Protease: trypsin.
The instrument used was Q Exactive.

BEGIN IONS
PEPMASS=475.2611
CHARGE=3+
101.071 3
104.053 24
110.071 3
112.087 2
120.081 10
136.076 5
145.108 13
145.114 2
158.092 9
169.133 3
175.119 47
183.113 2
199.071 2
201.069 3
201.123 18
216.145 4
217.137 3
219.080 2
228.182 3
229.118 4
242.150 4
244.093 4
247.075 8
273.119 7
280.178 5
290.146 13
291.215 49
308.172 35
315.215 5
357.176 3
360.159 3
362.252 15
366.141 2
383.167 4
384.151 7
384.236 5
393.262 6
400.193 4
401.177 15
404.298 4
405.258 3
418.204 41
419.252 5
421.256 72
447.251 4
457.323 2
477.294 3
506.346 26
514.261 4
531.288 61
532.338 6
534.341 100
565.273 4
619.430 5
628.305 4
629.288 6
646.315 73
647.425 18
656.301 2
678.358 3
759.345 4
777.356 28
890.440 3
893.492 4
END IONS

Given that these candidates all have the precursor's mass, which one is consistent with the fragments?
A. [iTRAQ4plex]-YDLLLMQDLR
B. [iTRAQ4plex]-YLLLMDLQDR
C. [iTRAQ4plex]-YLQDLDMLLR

The answer is B.

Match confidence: very high
Peak labels: {"Imm-Q": 101.07, "Imm-M": 104.05, "Imm-R-NH3": 112.09, "Imm-Y": 136.08, "tag ion": 145.11, "y1-NH3": 158.09, "y1": 175.12, "internal-DL-CO": 201.12, "internal-MD-CO": 219.08, "internal-DL": 229.12, "internal-LQ": 242.15, "internal-QD": 244.09, "internal-MD": 247.08, "y2-NH3": 273.12, "a1": 280.18, "y2": 290.15, "b1": 308.17, "internal-DLQ": 357.18, "internal-LMD": 360.16, "a2": 393.26, "y3-H2O": 400.19, "y3-NH3": 401.18, "y3": 418.20, "b2": 421.26, "a3": 506.35, "y4-NH3": 514.26, "y4": 531.29, "b3": 534.34, "a4": 619.43, "y5-H2O": 628.31, "y5-NH3": 629.29, "y5": 646.32, "b4": 647.43, "y6-H2O": 759.35, "y6": 777.36, "y7": 890.44, "b6": 893.49}